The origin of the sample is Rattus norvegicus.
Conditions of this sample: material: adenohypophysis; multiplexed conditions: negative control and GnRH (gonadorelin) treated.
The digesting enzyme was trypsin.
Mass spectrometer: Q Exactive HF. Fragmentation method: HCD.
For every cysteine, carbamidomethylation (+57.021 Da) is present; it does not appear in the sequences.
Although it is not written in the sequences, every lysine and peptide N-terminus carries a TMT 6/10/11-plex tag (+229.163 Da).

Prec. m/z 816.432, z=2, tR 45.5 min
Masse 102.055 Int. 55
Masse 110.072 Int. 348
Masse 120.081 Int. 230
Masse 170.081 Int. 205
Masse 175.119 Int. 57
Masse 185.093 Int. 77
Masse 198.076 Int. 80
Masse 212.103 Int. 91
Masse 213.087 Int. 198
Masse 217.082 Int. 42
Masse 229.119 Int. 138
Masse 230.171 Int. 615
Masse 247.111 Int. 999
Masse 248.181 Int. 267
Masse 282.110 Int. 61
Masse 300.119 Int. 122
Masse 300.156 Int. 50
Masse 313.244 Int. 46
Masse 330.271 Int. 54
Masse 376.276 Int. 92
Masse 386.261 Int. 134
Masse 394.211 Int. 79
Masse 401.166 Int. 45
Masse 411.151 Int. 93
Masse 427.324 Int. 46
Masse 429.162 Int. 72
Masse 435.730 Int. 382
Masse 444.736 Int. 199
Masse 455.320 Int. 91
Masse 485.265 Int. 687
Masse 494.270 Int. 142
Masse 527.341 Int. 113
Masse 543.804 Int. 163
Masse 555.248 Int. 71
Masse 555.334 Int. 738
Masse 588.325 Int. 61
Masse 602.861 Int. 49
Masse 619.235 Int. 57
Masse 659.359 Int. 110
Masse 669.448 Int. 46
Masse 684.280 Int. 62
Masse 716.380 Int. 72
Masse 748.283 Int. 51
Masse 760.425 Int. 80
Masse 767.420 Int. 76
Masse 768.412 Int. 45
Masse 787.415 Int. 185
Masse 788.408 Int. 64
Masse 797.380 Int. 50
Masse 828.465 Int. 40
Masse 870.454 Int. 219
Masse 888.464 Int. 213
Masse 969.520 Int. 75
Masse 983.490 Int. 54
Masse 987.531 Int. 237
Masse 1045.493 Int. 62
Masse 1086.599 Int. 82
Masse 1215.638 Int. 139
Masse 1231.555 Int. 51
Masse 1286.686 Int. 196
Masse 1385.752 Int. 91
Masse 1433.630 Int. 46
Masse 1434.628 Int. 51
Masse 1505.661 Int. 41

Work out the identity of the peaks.
immonium E 102.055, tag ion 230.171, y2 247.111, internal VEA 300.156, b4 588.325, b5 659.359, b6 716.380, b7 787.415, b8-18 870.454, b8 888.464, b9-18 969.520, b9 987.531, b10 1086.599, b11 1215.638, b12 1286.686, b13 1385.752

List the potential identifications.
GTEAAGATVVEAVPM (0.99)

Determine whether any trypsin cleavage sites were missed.
None.

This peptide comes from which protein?
Alpha-1-antiproteinase (Serpina1, P17475), residues 362 to 376.

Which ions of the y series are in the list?
y2.